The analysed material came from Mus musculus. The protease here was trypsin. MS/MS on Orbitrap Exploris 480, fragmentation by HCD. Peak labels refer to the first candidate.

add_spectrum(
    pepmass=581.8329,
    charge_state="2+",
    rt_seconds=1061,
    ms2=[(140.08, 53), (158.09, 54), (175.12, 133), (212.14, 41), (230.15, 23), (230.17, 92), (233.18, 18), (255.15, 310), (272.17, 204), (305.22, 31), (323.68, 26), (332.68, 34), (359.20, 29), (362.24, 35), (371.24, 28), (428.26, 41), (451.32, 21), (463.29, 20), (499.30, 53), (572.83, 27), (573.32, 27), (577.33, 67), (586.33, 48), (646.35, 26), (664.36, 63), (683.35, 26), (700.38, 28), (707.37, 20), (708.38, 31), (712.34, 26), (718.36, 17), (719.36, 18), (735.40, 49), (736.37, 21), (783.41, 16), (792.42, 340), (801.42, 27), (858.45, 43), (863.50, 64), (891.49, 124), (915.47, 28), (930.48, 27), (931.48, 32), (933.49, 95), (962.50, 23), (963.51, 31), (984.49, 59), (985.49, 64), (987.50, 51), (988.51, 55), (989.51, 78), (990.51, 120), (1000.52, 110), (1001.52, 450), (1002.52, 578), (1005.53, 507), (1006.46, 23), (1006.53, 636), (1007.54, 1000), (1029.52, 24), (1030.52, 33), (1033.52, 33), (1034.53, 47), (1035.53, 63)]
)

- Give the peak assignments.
  158.09 y1-NH3+; 175.12 y1+; 255.15 y2-NH3+; 272.17 y2+; 305.22 tag ion; 362.24 b1+; 371.24 y3+; 428.26 y4+; 463.29 b2+; 499.30 y5+; 572.83 parent-H2O++; 573.32 parent-NH3++; 577.33 b3+; 586.33 y6+; 646.35 b4-H2O+; 664.36 b4+; 683.35 y7-NH3+; 700.38 y7+; 735.40 b5+; 783.41 y8-H2O+; 792.42 b6+; 801.42 y8+; 863.50 a7+; 891.49 b7+

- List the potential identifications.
  [TMTpro]-GTNSAGVPR - 0.99